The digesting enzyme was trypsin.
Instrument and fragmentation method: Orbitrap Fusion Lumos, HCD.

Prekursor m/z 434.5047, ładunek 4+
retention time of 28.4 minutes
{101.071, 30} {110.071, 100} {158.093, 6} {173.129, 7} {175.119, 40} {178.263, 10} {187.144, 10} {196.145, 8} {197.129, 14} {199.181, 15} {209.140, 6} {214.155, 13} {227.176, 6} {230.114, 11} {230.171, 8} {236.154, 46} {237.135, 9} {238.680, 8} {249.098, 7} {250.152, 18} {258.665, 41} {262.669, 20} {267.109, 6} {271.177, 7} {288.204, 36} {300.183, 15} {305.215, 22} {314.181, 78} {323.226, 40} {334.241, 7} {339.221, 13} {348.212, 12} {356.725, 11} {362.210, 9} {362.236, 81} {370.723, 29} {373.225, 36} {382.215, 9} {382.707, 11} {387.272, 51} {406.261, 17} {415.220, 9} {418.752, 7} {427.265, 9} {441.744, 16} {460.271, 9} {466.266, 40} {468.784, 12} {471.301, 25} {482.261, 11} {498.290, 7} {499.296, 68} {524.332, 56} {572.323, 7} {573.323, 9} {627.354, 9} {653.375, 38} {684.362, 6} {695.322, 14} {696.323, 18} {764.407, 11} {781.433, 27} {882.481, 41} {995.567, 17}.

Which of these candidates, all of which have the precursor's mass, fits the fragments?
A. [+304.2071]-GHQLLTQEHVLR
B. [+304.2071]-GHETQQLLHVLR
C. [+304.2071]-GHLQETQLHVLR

A; [+304.2071]-GHQLLTQEHVLR. Tally of matched b and y ions: 18 for A, 8 for B and 11 for C.

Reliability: very strong
Ion assignments: immonium Q = 101.071 | immonium H = 110.071 | y1-NH3 = 158.093 | y1 = 175.119 | internal-LL-CO = 199.181 | internal-HV-CO = 209.140 | internal-LL = 227.176 | internal-TQ = 230.114 | internal-HV = 237.135 | internal-EH-H2O = 249.098 | b2^2 = 250.152 | y4^2 = 262.669 | internal-EH = 267.109 | y2-NH3 = 271.177 | y2 = 288.204 | intact tag = 305.215 | b3^2 = 314.181 | a1 = 334.241 | b4-NH3^2 = 362.210 | b1 = 362.236 | b4^2 = 370.723 | y6-H2O^2 = 382.215 | y6-NH3^2 = 382.707 | y3 = 387.272 | b5-NH3^2 = 418.752 | b5^2 = 427.265 | y7^2 = 441.744 | b6-H2O^2 = 468.784 | a2 = 471.301 | y8^2 = 498.290 | b2 = 499.296 | y4 = 524.332 | b3 = 627.354 | y5 = 653.375 | y6-NH3 = 764.407 | y6 = 781.433 | y7 = 882.481 | y8 = 995.567